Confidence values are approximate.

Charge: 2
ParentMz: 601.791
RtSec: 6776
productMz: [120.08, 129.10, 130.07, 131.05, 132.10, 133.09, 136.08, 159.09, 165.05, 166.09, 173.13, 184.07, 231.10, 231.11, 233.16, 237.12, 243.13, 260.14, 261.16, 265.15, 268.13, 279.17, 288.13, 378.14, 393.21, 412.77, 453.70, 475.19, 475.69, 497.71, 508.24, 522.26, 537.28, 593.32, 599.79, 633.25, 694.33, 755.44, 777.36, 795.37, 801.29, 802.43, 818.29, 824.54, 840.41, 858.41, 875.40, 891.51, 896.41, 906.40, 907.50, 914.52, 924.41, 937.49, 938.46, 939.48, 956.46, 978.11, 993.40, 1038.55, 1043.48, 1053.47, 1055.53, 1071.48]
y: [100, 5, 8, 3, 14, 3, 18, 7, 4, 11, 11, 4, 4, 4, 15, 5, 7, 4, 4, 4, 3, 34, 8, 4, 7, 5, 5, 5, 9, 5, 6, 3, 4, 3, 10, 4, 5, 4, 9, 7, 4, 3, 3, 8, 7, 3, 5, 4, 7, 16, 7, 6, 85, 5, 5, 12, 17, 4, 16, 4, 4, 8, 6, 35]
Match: KYTDWTEFL
Chance of being right: 99%
Also possible: nothing close
Modifications: none
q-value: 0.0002
Observed mass: 1201.567 Da
Residues the ladder does not order: K1-T3
Peak identities:
| m/z | ion |
|---|---|
| 120.08 | immonium F |
| 132.10 | y1 |
| 136.08 | immonium Y |
| 159.09 | immonium W |
| 231.10 | TE internal |
| 260.14 | WT-CO internal |
| 261.16 | y2-H2O |
| 279.17 | y2 |
| 288.13 | WT internal |
| 393.21 | b3 |
| 453.70 | b7-H2O++ |
| 508.24 | b4 |
| 694.33 | b5 |
| 777.36 | b6-H2O |
| 795.37 | b6 |
| 896.41 | a7 |
| 906.40 | b7-H2O |
| 924.41 | b7 |
| 1053.47 | b8-H2O |
| 1071.48 | b8 |

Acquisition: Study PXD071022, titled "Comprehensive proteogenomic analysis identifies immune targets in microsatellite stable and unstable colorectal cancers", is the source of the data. The sample was prepared from Homo sapiens. Sample details: material: primary tumor tissue (large intestine); clinical group: colorectal adenocarcinoma; extract: HLA class I peptides (W6/32 immunoprecipitation). Data were acquired on peptides that had not been treated with a protease. The mass spectrometer was Orbitrap Ascend.